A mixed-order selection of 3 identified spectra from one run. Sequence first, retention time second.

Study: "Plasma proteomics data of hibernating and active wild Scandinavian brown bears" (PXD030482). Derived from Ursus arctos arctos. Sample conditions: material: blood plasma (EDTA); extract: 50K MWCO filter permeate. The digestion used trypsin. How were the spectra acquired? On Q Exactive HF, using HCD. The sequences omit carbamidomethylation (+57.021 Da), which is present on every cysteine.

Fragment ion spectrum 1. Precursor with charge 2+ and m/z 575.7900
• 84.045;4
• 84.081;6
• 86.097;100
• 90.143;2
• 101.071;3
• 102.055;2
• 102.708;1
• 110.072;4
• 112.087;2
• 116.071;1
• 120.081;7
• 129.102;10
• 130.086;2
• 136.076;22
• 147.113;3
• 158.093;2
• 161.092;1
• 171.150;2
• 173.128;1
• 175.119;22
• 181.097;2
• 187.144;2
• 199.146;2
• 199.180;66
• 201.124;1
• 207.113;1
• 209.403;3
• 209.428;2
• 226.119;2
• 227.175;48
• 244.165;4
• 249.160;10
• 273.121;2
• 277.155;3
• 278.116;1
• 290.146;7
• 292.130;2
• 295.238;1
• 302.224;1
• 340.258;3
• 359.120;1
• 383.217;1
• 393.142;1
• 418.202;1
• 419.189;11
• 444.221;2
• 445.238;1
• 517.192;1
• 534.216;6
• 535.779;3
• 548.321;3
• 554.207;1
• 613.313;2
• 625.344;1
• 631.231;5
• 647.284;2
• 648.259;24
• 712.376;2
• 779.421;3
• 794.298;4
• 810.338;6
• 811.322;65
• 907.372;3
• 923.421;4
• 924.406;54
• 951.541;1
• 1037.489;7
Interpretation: LLIYNDEN(deam)R
Assignment confidence: 0.99
Matched peaks: 175.119 (y1), 290.146 (y2), 419.189 (y3), 534.216 (y4), 648.259 (y5), 811.322 (y6), 924.406 (y7), 1037.489 (y8), 227.175 (b2), 340.258 (b3), 158.093 (y1-NH3), 273.121 (y2-NH3), 517.192 (y4-NH3), 631.231 (y5-NH3), 794.298 (y6-NH3), 907.372 (y7-NH3), 199.180 (a2), 249.160 (int(IY-CO)), 277.155 (int(IY)), 278.116 (int(YN)), 359.120 (int(NDE)), 393.142 (int(YND)), 84.045 (Imm-E-H2O), 86.097 (Imm-L/I), 102.055 (Imm-E), 112.087 (Imm-R-NH3), 136.076 (Imm-Y)
Elution time: 26.4 minutes

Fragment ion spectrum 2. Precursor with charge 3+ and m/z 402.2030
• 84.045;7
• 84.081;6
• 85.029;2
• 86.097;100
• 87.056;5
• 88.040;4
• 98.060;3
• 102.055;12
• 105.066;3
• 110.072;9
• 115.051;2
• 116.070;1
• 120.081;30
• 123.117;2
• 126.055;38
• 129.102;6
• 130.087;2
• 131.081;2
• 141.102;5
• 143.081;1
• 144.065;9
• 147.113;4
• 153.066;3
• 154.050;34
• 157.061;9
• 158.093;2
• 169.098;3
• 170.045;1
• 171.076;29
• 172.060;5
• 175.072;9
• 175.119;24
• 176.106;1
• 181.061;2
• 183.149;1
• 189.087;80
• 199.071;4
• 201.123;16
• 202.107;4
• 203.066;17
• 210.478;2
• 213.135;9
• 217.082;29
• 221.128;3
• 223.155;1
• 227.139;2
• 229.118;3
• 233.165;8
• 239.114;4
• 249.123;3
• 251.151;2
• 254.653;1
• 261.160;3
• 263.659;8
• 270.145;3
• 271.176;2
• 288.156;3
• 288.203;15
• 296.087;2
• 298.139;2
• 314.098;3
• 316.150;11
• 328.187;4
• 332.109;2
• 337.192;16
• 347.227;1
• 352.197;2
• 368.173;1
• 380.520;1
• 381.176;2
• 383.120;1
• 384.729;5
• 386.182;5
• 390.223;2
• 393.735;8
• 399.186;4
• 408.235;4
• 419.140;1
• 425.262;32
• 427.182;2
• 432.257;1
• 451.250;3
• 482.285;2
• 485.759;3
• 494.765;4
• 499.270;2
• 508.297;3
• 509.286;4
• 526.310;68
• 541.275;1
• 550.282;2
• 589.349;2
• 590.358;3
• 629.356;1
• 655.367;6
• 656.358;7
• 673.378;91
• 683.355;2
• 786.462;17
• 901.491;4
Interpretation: SESDIFTHLR
Assignment confidence: 0.99
Matched peaks: 175.119 (y1), 288.203 (y2), 425.262 (y3), 213.135 (y3++), 526.310 (y4), 263.659 (y4++), 673.378 (y5), 337.192 (y5++), 786.462 (y6), 393.735 (y6++), 901.491 (y7), 451.250 (y7++), 494.765 (y8++), 217.082 (b2), 419.140 (b4), 158.093 (y1-NH3), 271.176 (y2-NH3), 408.235 (y3-NH3), 508.297 (y4-H2O), 509.286 (y4-NH3), 254.653 (y4-H2O++), 655.367 (y5-H2O), 656.358 (y5-NH3), 328.187 (y5-H2O++), 384.729 (y6-H2O++), 485.759 (y8-H2O++), 550.282 (y9-H2O++), 199.071 (b2-H2O), 189.087 (a2), 175.072 (int(SD-CO)), 201.123 (int(DI-CO)), 203.066 (int(SD)), 221.128 (int(FT-CO)), 223.155 (int(HL-CO)), 229.118 (int(DI)), 233.165 (int(IF-CO)), 239.114 (int(TH)), 249.123 (int(FT)), 251.151 (int(HL)), 261.160 (int(IF)), 298.139 (int(SDI-H2O)), 314.098 (int(ESD-H2O)), 316.150 (int(SDI)), 332.109 (int(ESD)), 352.197 (int(THL)), 368.173 (int(FTH-H2O)), 386.182 (int(FTH)), 499.270 (int(IFTH)), 84.045 (Imm-E-H2O), 86.097 (Imm-L/I), 88.040 (Imm-D), 102.055 (Imm-E), 110.072 (Imm-H), 120.081 (Imm-F)
Elution time: 26.3 minutes

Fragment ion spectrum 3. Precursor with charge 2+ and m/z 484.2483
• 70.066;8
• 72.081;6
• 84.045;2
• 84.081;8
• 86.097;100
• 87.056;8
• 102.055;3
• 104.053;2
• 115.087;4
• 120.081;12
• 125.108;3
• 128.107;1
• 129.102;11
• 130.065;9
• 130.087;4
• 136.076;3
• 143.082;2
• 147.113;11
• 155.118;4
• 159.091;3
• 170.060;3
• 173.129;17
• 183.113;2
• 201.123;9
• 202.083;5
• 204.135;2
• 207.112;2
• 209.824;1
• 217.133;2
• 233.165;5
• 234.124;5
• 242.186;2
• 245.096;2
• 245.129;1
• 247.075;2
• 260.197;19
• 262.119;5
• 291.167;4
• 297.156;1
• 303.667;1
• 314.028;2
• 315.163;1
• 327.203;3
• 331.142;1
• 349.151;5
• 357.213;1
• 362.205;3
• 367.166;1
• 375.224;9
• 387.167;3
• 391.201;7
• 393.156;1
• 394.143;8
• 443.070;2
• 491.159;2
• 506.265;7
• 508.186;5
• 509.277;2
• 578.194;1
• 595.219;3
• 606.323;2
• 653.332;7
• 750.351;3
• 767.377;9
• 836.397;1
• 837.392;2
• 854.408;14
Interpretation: LSNFMDLK
Assignment confidence: 0.99
Matched peaks: 147.113 (y1), 260.197 (y2), 375.224 (y3), 506.265 (y4), 653.332 (y5), 767.377 (y6), 854.408 (y7), 201.123 (b2), 315.163 (b3), 129.102 (y1-H2O), 130.087 (y1-NH3), 242.186 (y2-H2O), 357.213 (y3-H2O), 750.351 (y6-NH3), 836.397 (y7-H2O), 183.113 (b2-H2O), 297.156 (b3-H2O), 173.129 (a2), 202.083 (int(SN)), 234.124 (int(NF-CO)), 247.075 (int(MD)), 262.119 (int(NF)), 331.142 (int(SNF-H2O)), 349.151 (int(SNF)), 393.156 (int(NFM)), 394.143 (int(FMD)), 508.186 (int(NFMD)), 84.081 (Imm-K-NH3), 86.097 (Imm-L/I), 87.056 (Imm-N), 104.053 (Imm-M), 120.081 (Imm-F)
Elution time: 29.9 minutes